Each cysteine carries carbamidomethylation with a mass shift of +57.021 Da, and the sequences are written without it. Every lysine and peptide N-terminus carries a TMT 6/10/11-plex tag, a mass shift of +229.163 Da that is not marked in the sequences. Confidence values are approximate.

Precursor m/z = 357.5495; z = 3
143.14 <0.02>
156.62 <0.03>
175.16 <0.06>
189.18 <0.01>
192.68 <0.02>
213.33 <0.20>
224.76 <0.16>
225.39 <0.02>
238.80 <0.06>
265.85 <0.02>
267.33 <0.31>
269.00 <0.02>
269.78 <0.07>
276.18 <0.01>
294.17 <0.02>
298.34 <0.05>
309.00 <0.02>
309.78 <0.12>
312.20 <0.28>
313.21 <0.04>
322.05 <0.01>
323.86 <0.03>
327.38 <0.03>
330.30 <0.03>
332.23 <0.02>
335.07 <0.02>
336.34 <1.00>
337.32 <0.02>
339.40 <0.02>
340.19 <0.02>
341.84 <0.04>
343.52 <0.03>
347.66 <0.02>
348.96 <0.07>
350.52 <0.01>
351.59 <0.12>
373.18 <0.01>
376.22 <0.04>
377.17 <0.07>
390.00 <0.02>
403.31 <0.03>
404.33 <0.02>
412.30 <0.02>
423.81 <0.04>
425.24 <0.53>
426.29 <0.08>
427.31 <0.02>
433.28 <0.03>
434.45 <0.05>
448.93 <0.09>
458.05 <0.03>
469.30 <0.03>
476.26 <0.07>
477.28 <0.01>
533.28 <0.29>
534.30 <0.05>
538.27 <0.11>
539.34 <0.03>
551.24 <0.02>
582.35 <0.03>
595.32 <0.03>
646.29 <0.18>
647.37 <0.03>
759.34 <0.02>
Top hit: M(+15.99)VGIIHR
How sure: 0.99
Alternatives: -
Modified residues: oxidation on M1 | Calculated mass: 1069.6269 Da | Share of listed intensity explained: 55% | Cleavages seen: 6 of 6 | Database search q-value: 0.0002 | Residues whose order the peaks leave open: none
Peak identities: 156.62 is y2^2 | 175.16 is y1 | 213.33 is y3^2 | 267.33 is b3^2 | 269.78 is y4^2 | 294.17 is y2-18 | 298.34 is y5^2 | 312.20 is y2 | 347.66 is y6^2 | 351.59 is parent-18^3 | 377.17 is b1 | 425.24 is y3 | 426.29 is y3+i | 448.93 is b6^2 | 476.26 is b2 | 477.28 is b2+i | 533.28 is b3 | 534.30 is b3+i | 538.27 is y4 | 539.34 is y4+i | 595.32 is y5 | 646.29 is b4 | 647.37 is b4+i

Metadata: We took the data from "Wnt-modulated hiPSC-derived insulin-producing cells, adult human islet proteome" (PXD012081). The biological material was derived from Homo sapiens. The sample: run type: fraction series; material: hiPSC-derived pancreatic endocrine cells and adult pancreatic islets (mixed in TMT pool); extract: basic pH reversed-phase peptide fraction. The enzyme used for digestion was trypsin. For these measurements the instrument was Orbitrap Fusion and fragmentation was done by CID. Fragment m/z values are accurate only to about 0.5.